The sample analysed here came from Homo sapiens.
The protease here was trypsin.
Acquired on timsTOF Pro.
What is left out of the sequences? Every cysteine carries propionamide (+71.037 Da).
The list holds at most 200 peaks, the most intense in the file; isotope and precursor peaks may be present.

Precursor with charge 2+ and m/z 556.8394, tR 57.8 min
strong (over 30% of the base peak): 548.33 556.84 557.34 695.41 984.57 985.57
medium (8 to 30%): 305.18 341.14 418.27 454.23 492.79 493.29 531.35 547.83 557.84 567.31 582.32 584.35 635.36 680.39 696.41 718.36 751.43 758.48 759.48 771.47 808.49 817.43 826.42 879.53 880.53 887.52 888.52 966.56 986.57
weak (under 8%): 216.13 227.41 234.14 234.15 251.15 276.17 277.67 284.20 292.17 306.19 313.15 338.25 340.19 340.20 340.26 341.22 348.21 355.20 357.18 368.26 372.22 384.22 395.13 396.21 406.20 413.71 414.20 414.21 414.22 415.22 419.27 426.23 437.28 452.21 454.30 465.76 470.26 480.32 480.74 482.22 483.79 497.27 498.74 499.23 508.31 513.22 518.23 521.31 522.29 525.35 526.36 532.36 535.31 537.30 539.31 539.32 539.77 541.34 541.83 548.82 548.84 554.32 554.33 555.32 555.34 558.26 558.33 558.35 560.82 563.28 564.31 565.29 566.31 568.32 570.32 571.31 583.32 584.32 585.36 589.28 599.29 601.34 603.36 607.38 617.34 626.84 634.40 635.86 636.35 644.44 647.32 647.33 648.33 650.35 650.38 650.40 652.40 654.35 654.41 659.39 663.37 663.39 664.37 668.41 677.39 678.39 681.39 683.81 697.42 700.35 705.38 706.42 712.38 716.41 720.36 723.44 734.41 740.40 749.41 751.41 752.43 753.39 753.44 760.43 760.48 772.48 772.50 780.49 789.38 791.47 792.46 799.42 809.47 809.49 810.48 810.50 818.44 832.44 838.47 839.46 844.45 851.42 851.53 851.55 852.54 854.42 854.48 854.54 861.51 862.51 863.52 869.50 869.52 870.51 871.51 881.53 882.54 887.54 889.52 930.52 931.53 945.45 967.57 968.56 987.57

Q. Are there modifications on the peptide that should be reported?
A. None to report.

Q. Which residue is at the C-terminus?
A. Lysine, written K.

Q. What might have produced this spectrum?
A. {"KPENLLLASK": "secure, 99%"}

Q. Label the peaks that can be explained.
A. parent++ (556.84) | parent++ M+1 (557.34) | y9 (984.57) | y9 M+1 (985.57) | b6 (695.41) | parent-NH3++ (548.33) | y9++ (492.79) | b7 (808.49) | y8 (887.52) | parent++ M+2 (557.84) | b8 (879.53) | internal PENLL (567.31) | y9++ M+1 (493.29) | y5 (531.35) | internal PENL (454.23) | y7 (758.48) | b6 M+1 (696.41) | y4 (418.27) | y3 (305.18) | b5 (582.32) | b8 M+1 (880.53) | internal PEN (341.14) | y9 M+2 (986.57) | internal PENLLL (680.39) | parent-H2O++ (547.83) | y8 M+1 (888.52) | b9 (966.56) | y7 M+1 (759.48) | b7-NH3 (791.47) | y4 M+1 (419.27) | internal NLL (341.22) | internal PENLL M+1 (568.32) | b5-H2O (564.31) | y2-H2O (216.13) | b7 M+1 (809.49) | b8-NH3 (862.51) | b5-NH3 (565.29) | internal PENLLL M+1 (681.39) | y7 M+2 (760.48) | internal NLLL (454.30) | b6-NH3 (678.39) | internal ENLL (470.26) | internal LLL (340.26) | y2 (234.15) | internal ENL (357.18) | a5 (554.33) | y6 (644.44) | y8-H2O (869.50) | b3 (355.20) | b8 M+2 (881.53) | a8 (851.53) | y9 M+3 (987.57) | b8-H2O (861.51) | y8 M+2 (889.52) | y5 M+1 (532.36) | b4-NH3 (452.21) | a5 M+1 (555.34) | y3 M+1 (306.19) | b6++ (348.21) | b8 M+3 (882.54) | b9++ (483.79) | b6-H2O (677.39) | b7 M+2 (810.50)

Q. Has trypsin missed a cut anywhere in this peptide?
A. No.

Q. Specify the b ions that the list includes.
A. b3, b5, b6, b7, b8 and b9.